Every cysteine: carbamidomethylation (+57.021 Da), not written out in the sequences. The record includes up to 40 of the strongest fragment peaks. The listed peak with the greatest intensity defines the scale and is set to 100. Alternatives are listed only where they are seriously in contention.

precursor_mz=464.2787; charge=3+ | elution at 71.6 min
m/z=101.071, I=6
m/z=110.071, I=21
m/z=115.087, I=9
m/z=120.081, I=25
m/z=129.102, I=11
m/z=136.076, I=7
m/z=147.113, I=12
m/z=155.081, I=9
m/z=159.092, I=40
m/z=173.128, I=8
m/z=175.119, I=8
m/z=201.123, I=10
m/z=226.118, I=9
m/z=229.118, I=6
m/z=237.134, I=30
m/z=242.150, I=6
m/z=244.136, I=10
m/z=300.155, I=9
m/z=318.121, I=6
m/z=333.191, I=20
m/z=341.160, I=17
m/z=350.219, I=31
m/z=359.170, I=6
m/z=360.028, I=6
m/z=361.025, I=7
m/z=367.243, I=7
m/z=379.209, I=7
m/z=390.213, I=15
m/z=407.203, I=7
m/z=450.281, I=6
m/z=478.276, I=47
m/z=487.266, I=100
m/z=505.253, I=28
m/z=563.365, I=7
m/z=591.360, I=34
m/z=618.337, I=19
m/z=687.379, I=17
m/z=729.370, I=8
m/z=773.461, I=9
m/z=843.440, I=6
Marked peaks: 147.11 [y1 +K], 333.19 [y2 +W], 390.21 [y3 +G], 487.27 [y4 +P], 244.14 [y4^2+], 687.38 [y6 +SI], 237.13 [b2 +VH], 350.22 [b3 +L], 478.28 [b4 +Q], 591.36 [b5 +I], 129.10 [y1-H2O], 773.46 [b7-H2O], 450.28 [a4], 563.37 [a5], 155.08 [int. PG], 173.13 [int. LS-CO], 201.12 [int. LS], 242.15 [int. LQ], 341.16 [int. PGW], 379.21 [int. HLQ], 101.07 [immonium Q], 110.07 [immonium H], 159.09 [immonium W]
Call: VHLQILSIPGWK
Estimated probability: 99%
Chemical formula: C67H107N17O15; Calculated mass: 1389.8133 Da; Matched intensity: 73%; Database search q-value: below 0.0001; Order taken from the database: V1-H2, S7-I8

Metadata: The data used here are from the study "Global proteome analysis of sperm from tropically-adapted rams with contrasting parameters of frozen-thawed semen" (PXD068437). Material from Ovis aries was analysed. Label-free shotgun proteomics of sperm from tropically adapted hair rams classified as high or low semen freezability based on the loss of post-thaw motility. Each ram contributed two pooled sperm samples, from odd- and even-numbered collection days, each run in technical duplicate. The aim was to find proteins linked to sperm cryotolerance. Conditions of this sample: strain: hair sheep. Enzyme used for proteolysis: trypsin. For these measurements the instrument was Q Exactive Plus.